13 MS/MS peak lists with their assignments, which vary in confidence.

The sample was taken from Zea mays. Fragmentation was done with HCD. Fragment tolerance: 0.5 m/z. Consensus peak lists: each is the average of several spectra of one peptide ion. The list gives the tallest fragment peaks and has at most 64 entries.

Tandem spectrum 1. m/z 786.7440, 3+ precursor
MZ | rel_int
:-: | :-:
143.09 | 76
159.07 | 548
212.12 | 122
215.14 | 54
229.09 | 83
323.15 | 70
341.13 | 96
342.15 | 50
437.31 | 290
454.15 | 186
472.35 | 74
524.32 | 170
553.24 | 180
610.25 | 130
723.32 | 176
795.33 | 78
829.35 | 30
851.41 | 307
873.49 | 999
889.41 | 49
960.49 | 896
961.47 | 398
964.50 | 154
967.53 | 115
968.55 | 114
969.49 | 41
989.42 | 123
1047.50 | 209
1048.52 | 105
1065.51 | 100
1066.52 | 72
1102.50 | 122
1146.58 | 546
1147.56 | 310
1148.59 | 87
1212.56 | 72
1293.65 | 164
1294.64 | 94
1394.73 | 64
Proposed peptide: AMHNVGLAGLTFWSPNINIFR
Assignment confidence: 0.99
Elemental formula: C109H164N30O27S
Assignments:
- y7, 873.49
- y8, 960.49
- imm. W, 159.07
- y9, 1146.58
- y8 isotope, 961.47
- y9 isotope, 1147.56
- b9, 851.41
- y7++, 437.31
- b11-H2O, 1047.50
- b4, 454.15
- b5, 553.24
- b7, 723.32
- b11-H2O++, 524.32
- y10, 1293.65
- b10, 964.50
- b6, 610.25
- b11-H2O isotope, 1048.52
- b11, 1065.51
- y10 isotope, 1294.64
- b12, 1212.56
- b11 isotope, 1066.52
- y11, 1394.73

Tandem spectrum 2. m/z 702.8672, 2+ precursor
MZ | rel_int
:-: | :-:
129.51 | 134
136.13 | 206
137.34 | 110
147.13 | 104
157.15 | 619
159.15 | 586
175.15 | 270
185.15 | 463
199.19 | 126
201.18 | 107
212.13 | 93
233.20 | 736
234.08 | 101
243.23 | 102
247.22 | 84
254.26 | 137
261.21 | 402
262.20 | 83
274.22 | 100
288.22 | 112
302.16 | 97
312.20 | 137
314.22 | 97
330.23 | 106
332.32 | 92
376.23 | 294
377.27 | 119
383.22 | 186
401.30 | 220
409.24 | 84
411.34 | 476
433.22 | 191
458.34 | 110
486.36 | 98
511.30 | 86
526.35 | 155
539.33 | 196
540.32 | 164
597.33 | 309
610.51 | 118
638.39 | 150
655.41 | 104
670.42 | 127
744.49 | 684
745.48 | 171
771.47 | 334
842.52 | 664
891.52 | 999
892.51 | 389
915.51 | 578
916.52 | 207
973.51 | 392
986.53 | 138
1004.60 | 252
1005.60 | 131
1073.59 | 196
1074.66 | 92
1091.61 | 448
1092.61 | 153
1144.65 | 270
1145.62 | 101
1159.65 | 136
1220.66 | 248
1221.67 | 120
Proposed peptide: ALESLFFADHVR
Assignment confidence: 0.99
Elemental formula: C65H97N17O18
Assignments:
- y7, 891.52
- y6, 744.49
- a2, 157.15
- y3, 411.34
- b2, 185.15
- y9, 1091.61
- y7 isotope, 892.51
- y5, 597.33
- y1, 175.15
- y8, 1004.60
- y10, 1220.66
- b4, 401.30
- y9-H2O, 1073.59
- b4-H2O, 383.22
- y6 isotope, 745.48
- y4, 526.35
- y9 isotope, 1092.61
- y8-H2O, 986.53
- y8 isotope, 1005.60
- y10 isotope, 1221.67
- y2, 274.22
- a5, 486.36
- b3, 314.22
- y9-H2O isotope, 1074.66

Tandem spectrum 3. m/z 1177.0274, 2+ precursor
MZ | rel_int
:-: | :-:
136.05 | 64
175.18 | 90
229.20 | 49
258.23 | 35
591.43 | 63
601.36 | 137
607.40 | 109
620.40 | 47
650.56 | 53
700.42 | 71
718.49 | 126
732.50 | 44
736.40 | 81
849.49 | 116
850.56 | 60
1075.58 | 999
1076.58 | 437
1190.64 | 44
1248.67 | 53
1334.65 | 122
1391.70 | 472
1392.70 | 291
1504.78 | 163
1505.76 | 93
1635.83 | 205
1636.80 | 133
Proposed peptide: EDVQFVMLGSGDPELEDWMR
Assignment confidence: 0.99
Elemental formula: C102H153N25O35S2
Assignments:
- y8, 1075.58
- y12, 1391.70
- y8 isotope, 1076.58
- y12 isotope, 1392.70
- y14, 1635.83
- y13 or b14, 1504.78
- b5-H2O, 601.36
- y14 isotope, 1636.80
- b6, 718.49
- y11, 1334.65
- b7 or y6, 849.49
- y4, 607.40
- y1, 175.18
- y5, 736.40
- b6-H2O, 700.42
- a5, 591.43
- y9, 1190.64

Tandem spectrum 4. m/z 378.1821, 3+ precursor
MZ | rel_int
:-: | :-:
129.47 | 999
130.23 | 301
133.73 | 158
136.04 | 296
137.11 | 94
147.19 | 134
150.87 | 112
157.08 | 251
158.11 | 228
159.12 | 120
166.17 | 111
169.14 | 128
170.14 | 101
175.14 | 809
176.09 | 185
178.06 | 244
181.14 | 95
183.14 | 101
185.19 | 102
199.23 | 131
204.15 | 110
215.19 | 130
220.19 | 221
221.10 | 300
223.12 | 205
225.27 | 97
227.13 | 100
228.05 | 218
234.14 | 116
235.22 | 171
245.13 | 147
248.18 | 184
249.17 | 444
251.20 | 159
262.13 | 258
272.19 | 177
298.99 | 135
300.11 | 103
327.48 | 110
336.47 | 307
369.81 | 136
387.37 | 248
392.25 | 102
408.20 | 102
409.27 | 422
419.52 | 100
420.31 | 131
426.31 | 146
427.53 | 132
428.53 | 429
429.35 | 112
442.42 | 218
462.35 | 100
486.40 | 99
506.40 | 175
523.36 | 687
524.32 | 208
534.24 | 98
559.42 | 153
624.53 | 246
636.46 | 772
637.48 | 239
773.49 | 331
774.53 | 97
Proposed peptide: AC(cam)QHLNFSR
Assignment confidence: 0.99
Elemental formula: C47H73N17O14S
Assignments:
- y1, 175.14
- y5, 636.46
- y4, 523.36
- b4++, 249.17
- y3, 409.27
- y6, 773.49
- y2 or y4++, 262.13
- y6++, 387.37
- y5 isotope, 637.48
- y4 isotope, 524.32
- a2, 204.15
- y3-NH3, 392.25
- y6 isotope, 774.53

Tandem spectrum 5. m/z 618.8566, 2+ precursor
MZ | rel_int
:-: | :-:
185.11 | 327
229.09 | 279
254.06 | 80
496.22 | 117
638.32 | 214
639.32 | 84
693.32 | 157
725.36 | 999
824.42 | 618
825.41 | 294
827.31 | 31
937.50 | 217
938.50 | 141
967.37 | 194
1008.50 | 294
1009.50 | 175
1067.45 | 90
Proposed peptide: EVALVSAALHAR
Assignment confidence: 0.99
Elemental formula: C54H93N17O16
Assignments:
- y7, 725.36
- y8, 824.42
- y8 isotope, 825.41
- y10, 1008.50
- b2, 229.09
- y9, 937.50
- y6, 638.32
- y10 isotope, 1009.50
- y9 isotope, 938.50
- y4, 496.22
- y6 isotope, 639.32

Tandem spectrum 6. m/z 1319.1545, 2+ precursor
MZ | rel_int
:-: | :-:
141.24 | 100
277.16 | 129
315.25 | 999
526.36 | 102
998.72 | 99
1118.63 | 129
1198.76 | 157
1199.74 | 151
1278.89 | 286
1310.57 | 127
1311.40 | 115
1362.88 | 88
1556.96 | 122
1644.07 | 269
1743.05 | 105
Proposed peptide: EM(ox)YSALNAVSGHYISFGPTAPIPAK
Assignment confidence: 0.60
Assignments:
- y3, 315.25
- y12, 1198.76
- b2, 277.16
- y10, 998.72

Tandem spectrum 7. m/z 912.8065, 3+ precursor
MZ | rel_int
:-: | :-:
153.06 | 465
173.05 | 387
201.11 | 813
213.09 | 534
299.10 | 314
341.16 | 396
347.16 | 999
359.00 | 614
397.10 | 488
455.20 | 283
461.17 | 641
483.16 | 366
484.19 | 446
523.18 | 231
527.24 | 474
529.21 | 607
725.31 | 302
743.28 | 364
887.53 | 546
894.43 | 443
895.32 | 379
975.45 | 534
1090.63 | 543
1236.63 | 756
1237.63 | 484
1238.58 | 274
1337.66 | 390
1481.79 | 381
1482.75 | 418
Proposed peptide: DAGDAVTLLQSLAGSTFDSSQLVLTAR
Assignment confidence: 0.90
Elemental formula: C117H194N32O43
Assignments:
- y3, 347.16
- y11, 1236.63
- b4, 359.00
- b6, 529.21
- y8, 887.53
- y11 isotope, 1237.63
- b16-H2O, 1482.75
- y12, 1337.66
- y14, 1481.79
- b8, 743.28
- b8-H2O, 725.31

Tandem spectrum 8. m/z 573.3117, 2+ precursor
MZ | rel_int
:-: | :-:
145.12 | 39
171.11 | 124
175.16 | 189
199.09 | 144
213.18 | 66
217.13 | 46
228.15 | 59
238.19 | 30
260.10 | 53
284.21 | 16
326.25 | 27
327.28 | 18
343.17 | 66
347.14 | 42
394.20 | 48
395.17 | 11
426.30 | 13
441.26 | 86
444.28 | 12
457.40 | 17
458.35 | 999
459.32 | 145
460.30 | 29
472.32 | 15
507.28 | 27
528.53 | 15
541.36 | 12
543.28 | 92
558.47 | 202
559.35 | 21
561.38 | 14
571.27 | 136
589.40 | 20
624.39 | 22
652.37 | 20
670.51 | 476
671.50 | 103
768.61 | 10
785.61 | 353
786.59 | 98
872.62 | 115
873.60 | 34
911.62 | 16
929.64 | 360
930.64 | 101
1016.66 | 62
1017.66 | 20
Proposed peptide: ESGSDIVIVAR
Assignment confidence: 0.99
Elemental formula: C48H84N14O18
Assignments:
- y4, 458.35
- y6, 670.51
- y9, 929.64
- y7, 785.61
- y1, 175.16
- y4 isotope, 459.32
- b2-H2O, 199.09
- b6-H2O, 571.27
- y8, 872.62
- y6 isotope, 671.50
- y9 isotope, 930.64
- y7 isotope, 786.59
- y4-NH3, 441.26
- b4-H2O, 343.17
- y10, 1016.66
- y2-H2O, 228.15
- b2, 217.13
- y8 isotope, 873.60
- b6, 589.40
- y10 isotope, 1017.66
- y9-H2O, 911.62

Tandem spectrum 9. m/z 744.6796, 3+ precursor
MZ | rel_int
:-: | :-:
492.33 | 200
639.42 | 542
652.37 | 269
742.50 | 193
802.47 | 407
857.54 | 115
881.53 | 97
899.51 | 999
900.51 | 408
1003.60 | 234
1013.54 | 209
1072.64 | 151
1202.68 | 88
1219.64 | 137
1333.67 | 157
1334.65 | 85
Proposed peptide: AGYSIHLNFSENPYFEDTK
Assignment confidence: 0.90
Elemental formula: C102H142N24O33
Assignments:
- y7, 899.51
- y5, 639.42
- y7 isotope, 900.51
- y6, 802.47
- b9, 1003.60
- y8, 1013.54
- y4 or b5, 492.33
- b7, 742.50
- b12, 1333.67
- b10-H2O or y18-NH3++, 1072.64
- b11, 1219.64
- y7-H2O, 881.53
- b11-NH3, 1202.68
- b12 isotope, 1334.65

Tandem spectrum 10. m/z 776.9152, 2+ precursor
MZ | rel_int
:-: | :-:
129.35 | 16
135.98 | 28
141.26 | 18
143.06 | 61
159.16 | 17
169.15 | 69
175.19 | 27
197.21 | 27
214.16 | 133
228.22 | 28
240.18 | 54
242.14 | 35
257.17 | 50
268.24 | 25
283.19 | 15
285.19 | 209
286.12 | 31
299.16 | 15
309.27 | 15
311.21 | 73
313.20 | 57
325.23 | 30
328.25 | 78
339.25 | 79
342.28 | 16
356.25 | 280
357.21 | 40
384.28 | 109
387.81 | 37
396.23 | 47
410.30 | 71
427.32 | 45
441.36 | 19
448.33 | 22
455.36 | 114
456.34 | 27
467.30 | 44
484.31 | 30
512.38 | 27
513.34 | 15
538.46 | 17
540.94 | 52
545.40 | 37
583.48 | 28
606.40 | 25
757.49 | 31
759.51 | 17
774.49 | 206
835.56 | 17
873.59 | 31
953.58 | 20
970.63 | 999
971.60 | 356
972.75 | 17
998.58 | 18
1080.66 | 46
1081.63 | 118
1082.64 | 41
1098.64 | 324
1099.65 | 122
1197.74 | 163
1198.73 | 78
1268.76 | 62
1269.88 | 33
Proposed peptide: AAAAAVQPVPASAWSR
Assignment confidence: 0.99
Elemental formula: C69H109N21O20
Assignments:
- y9, 970.63
- y9 isotope, 971.60
- y10, 1098.64
- b5, 356.25
- b4, 285.19
- y7, 774.49
- y11, 1197.74
- b3, 214.16
- y10 isotope, 1099.65
- y10-NH3, 1081.63
- b6, 455.36
- b5-NH3, 339.25
- a5, 328.25
- y11 isotope, 1198.73
- y12, 1268.76
- b2, 143.06
- a4, 257.17
- y10-H2O, 1080.66
- a6, 427.32
- y10-NH3 isotope, 1082.64
- b5 isotope, 357.21
- y12 isotope, 1269.88
- y7-NH3, 757.49
- y8, 873.59
- b7, 583.48
- y1, 175.19
- b3-NH3, 197.21
- b6 isotope, 456.34
- b4-NH3, 268.24
- y5, 606.40
- y3, 448.33
- imm. W, 159.16

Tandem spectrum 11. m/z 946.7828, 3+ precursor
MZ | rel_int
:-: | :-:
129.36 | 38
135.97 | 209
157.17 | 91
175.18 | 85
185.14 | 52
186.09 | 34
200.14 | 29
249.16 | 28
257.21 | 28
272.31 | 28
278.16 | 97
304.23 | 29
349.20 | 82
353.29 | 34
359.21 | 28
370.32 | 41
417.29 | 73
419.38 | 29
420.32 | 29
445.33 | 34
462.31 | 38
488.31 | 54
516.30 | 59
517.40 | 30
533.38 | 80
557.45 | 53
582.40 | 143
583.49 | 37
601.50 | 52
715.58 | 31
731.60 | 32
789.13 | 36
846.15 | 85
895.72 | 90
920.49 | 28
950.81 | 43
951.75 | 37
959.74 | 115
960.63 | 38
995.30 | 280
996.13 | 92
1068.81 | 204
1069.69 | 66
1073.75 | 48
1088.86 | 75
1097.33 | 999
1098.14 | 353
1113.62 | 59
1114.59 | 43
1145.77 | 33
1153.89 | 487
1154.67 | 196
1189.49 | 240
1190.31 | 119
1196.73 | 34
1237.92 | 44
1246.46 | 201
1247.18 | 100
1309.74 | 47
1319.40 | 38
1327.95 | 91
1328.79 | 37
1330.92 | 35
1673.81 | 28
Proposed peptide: ALYNALGFAQVNFSNDMERDYIMR
Assignment confidence: 0.99
Elemental formula: C125H188N34O38S2
Assignments:
- y18++, 1097.33
- y19++, 1153.89
- y16++, 995.30
- y20++, 1189.49
- imm. Y, 135.97
- y17++, 1068.81
- y21++, 1246.46
- y4, 582.40
- y15++, 959.74
- a2 or y1-H2O, 157.17
- y22++, 1327.95
- y14++, 895.72
- y1, 175.18
- y13++, 846.15
- y5++, 349.20
- b5, 533.38
- y8, 1113.62
- b5-NH3, 516.30
- y8++, 557.45
- b2, 185.14
- y8 isotope, 1114.59
- b4, 462.31
- y4 isotope, 583.49
- y12++, 789.13
- b4-NH3, 445.33
- y11++, 715.58
- y3, 419.38
- y13-NH3, 1673.81

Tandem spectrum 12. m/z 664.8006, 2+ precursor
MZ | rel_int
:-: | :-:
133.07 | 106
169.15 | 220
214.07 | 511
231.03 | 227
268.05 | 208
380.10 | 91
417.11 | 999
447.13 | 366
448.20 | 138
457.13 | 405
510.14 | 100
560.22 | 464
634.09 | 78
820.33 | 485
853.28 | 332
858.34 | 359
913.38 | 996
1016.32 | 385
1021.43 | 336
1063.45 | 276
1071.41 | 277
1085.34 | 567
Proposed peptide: EHEIC(cam)PFGDPK
Assignment confidence: 0.80
Assignments:
- b7, 913.38
- b9, 1085.34
- y7, 820.33
- b7++, 457.13

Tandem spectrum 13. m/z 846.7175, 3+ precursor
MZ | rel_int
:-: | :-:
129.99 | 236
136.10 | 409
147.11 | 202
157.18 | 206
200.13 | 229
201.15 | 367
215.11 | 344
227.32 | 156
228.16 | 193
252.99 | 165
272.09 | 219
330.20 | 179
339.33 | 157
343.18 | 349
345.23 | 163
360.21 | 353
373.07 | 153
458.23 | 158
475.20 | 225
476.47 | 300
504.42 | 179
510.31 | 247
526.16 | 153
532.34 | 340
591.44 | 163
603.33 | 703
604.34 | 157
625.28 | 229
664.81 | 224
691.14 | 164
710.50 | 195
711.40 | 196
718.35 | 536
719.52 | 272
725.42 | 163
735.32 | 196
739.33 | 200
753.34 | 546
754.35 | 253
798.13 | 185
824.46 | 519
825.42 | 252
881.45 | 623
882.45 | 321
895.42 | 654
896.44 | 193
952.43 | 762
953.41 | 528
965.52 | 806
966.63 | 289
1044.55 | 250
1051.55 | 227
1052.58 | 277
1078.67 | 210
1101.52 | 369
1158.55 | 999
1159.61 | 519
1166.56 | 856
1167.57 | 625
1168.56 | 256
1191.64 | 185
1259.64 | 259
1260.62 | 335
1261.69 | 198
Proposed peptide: DSGLHDGAAAGVDLTGGYYDAGDNVK
Assignment confidence: 0.99
Elemental formula: C107H160N30O42
Assignments:
- y11, 1158.55
- b13, 1166.56
- b11, 952.43
- y6, 603.33
- b10, 895.42
- b13 isotope, 1167.57
- y8, 881.45
- b8, 753.34
- y7, 718.35
- b11 isotope, 953.41
- b9, 824.46
- y11 isotope, 1159.61
- imm. Y, 136.10
- y10, 1101.52
- y3, 360.21
- y5, 532.34
- y8 isotope, 882.45
- y12, 1259.64
- b8 isotope, 754.35
- b9 isotope, 825.42
- y9, 1044.55
- b5, 510.31
- b6, 625.28
- b12, 1051.55
- y4, 475.20
- y1, 147.11
- b8-H2O or y14-H2O++, 735.32
- b16-H2O++, 710.50
- y2-H2O, 228.16
- b10 isotope, 896.44
- b15++, 691.14
- a4, 345.23
- y4-NH3, 458.23
- y6 isotope, 604.34
- b4, 373.07